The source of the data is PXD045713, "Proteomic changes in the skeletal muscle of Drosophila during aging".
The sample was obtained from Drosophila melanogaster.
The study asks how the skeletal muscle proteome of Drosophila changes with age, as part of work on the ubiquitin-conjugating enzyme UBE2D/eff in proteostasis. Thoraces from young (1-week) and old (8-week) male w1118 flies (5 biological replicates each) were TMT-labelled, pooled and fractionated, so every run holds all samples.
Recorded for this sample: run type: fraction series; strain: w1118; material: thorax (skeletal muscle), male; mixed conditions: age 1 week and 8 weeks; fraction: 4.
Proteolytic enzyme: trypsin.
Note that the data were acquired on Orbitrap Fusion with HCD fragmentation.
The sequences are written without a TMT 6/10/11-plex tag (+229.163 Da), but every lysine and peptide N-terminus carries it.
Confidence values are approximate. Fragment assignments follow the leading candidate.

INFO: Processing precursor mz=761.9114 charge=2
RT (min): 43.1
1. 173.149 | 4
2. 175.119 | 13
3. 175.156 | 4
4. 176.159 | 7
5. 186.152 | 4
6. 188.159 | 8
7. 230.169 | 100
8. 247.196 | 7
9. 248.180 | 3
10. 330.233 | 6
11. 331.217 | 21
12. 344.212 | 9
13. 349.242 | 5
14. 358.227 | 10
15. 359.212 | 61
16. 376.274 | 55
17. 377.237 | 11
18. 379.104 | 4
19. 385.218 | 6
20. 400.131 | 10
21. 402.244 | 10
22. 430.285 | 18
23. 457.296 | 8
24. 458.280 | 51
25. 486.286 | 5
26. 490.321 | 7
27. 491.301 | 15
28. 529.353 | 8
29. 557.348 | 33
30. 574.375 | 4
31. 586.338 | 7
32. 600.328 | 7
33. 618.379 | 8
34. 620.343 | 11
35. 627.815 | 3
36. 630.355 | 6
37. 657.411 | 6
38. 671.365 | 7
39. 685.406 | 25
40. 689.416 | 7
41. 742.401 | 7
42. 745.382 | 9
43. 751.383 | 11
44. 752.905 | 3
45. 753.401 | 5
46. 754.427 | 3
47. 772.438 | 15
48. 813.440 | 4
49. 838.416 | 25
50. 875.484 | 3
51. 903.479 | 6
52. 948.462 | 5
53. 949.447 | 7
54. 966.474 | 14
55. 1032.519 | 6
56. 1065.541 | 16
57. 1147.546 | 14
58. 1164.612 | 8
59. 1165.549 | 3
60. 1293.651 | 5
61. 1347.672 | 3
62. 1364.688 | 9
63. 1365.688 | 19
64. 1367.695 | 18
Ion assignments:
ion	m/z
y1 +K	376.274
y2 +D	491.301
y3 +E	620.343
y4 +M	751.383
y5 +S	838.416
y6 +Q	966.474
y7 +V	1065.541
y8 +V	1164.612
b1 +E	359.212
b2 +V	458.280
b3 +V	557.348
b4 +Q	685.406
b5 +S	772.438
b6 +M	903.479
b7 +E	1032.519
b8 +D	1147.546
y6-H2O	948.462
y6-NH3	949.447
b5-H2O	754.427
a1	331.217
a2	430.285
a3	529.353
a4	657.411
a6	875.484
precursor-H2O 2+	752.905
precursor-NH3 2+	753.401
cleaved tag	230.169
Likeliest peptide: EVVQSMEDK (confidence 0.99)
Molecular formula: C59[13C]8H113N13[15N]2O22S | Explained intensity: 67% | Bond coverage: 8 of 8 | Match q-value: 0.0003 | From protein: Ankyrin 2, isoform U (Ank2, M9MRX4) | Organism: Drosophila melanogaster | Observed mass: 1521.808 Da | Order not fixed by the main ion series: none